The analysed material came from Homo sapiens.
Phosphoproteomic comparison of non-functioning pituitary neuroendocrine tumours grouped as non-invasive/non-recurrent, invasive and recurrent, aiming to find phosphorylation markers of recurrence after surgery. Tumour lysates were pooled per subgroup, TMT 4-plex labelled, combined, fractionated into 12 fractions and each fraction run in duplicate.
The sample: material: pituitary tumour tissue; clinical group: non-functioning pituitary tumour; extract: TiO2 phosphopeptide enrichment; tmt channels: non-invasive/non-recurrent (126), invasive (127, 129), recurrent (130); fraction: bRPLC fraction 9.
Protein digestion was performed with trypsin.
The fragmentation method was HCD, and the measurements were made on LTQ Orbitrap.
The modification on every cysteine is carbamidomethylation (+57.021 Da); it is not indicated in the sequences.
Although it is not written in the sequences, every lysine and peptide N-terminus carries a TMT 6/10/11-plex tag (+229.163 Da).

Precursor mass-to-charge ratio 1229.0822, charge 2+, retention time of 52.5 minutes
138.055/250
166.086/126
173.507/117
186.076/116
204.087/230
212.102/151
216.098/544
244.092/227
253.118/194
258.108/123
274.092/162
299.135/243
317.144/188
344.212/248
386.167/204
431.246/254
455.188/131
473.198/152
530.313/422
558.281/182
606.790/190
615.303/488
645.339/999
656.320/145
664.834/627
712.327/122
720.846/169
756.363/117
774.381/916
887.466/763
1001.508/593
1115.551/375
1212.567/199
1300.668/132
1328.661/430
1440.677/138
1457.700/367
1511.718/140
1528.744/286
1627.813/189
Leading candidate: NSVDELNNNVEAVSQTSSSSF [very strong]
Elemental formula: C98[13C]4H162N27[15N]O42
Precursor error: -0.3 ppm
Cleavages seen: 14 of 20
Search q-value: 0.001
Protein: Fibrinogen beta chain (FGB, P02675)
Position in protein: 125-145
Taxon: Homo sapiens
Precursor neutral mass: 2456.150 Da
Specificity: one end was not made by the enzyme
Stretches of unproven order: N9-V10, S14-S19
Identified fragments: y1+ = 166.086; internal SQ = 216.098; y2+ = 253.118; internal SQT-H2O = 299.135; internal SQT = 317.144; b1+ = 344.212; b2+ = 431.246; b3+ = 530.313; b4+ = 645.339; b5+ = 774.381; b6+ = 887.466; b7+ = 1001.508; b8+ = 1115.551; b9-NH3+ = 1212.567; a10+ = 1300.668; b10+ = 1328.661; b11-NH3+ = 1440.677; b11+ = 1457.700; b12-NH3+ = 1511.718; b12+ = 1528.744; b13+ = 1627.813